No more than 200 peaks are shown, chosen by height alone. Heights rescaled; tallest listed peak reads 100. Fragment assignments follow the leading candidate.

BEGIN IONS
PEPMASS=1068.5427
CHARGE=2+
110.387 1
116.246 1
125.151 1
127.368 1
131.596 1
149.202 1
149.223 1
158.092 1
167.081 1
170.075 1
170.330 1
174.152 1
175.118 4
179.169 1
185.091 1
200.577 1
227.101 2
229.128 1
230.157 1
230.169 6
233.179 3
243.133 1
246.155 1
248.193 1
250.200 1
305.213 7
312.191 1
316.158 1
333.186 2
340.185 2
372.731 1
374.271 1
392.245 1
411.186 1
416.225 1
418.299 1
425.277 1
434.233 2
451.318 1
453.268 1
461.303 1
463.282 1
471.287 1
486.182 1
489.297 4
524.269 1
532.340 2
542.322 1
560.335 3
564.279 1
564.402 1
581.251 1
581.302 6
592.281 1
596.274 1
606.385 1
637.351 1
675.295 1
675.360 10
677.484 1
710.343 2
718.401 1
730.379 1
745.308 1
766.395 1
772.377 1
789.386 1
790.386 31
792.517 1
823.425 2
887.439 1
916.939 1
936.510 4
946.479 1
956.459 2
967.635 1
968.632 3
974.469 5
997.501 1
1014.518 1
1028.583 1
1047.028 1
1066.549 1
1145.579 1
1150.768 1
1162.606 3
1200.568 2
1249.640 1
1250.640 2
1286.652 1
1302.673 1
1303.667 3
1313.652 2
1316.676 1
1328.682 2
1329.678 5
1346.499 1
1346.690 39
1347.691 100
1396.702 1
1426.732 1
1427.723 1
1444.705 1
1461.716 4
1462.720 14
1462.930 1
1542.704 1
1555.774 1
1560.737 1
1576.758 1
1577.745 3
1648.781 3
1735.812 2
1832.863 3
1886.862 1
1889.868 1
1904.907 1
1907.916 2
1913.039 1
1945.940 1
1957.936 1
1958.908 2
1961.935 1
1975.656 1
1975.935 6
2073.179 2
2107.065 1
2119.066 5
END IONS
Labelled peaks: 175.118 y1 +R, 246.155 y2 +A, 333.186 y3 +S, 434.233 y4 +T, 581.302 y5 +F, 710.343 y6 +E, 823.425 y7 +L, 936.510 y8 +L, 1162.606 y10 +PE, 1249.640 y11 +S, 1346.690 y12 +P, 1461.716 y13 +D, 489.297 b2 +(tmtpro)-PS, 560.335 b3 +A, 675.360 b4 +D, 790.386 b5 +D, 887.439 b6 +P, 974.469 b7 +S, 1200.568 b9 +PE, 1313.652 b10 +L, 1426.732 b11 +L, 1555.774 b12 +E, 158.092 y1-NH3, 229.128 y2-NH3, 316.158 y3-NH3, 416.225 y4-H2O, 564.279 y5-NH3, 1145.579 y10-NH3, 1328.682 y12-H2O, 471.287 b2-H2O, 542.322 b3-H2O, 772.377 b5-H2O, 956.459 b7-H2O, 374.271 a1, 461.303 a2, 532.340 a3, 946.479 a7, 167.081 int. PS-H2O, 185.091 int. PS, 227.101 int. PE, 243.133 int. EL, 340.185 int. PEL, 411.186 int. PSPE, 453.268 int. PELL, 524.269 int. PSPEL, 637.351 int. PSPELL, 305.213 cleaved tag
Peptide candidates:
1) (tmtpro)-PSADDPSPELLEFTSAR | 0.99
PTMs: a TMTpro tag on the N-terminus
Elemental formula: C87[13C]7H147N21[15N]2O33
Calculated monoisotopic mass: 2135.0707 Da
Mass error: +0.1 ppm
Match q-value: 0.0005
Protein: Laminin subunit alpha-2 (Lama2, Q60675)

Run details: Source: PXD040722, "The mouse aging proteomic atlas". The biological material was derived from Mus musculus. Sample details: strain: C57BL/6J; genotype: wild type; mixed in run: ages 6, 15, 24 and 30 months. The digest was prepared with trypsin. The peptides were measured on Orbitrap Fusion Lumos.